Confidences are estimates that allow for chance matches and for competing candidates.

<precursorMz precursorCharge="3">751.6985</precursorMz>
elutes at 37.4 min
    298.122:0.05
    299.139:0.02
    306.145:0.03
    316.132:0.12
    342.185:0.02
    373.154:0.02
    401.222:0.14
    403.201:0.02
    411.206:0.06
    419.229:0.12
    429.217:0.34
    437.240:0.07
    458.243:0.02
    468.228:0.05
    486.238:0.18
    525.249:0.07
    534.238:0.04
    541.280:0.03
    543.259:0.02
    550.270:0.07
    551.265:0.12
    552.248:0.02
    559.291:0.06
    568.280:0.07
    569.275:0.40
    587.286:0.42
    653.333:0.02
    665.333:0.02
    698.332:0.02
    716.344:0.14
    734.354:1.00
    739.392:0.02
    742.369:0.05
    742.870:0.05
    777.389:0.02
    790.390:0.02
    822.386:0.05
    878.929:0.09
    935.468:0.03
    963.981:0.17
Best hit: YYGLLQVDFVNDHNAEEVK (confidence 60%)
Matched peaks:
y17(2+)	963.98
y15(2+)	878.93
y14(2+)	822.39
y16(2+)	935.47
a2	299.14

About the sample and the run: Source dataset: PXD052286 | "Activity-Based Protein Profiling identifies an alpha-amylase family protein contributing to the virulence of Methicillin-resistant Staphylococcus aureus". The origin of the sample is Staphylococcus aureus. Proteolysis was carried out with trypsin. Run on LTQ Orbitrap, fragmented with CID.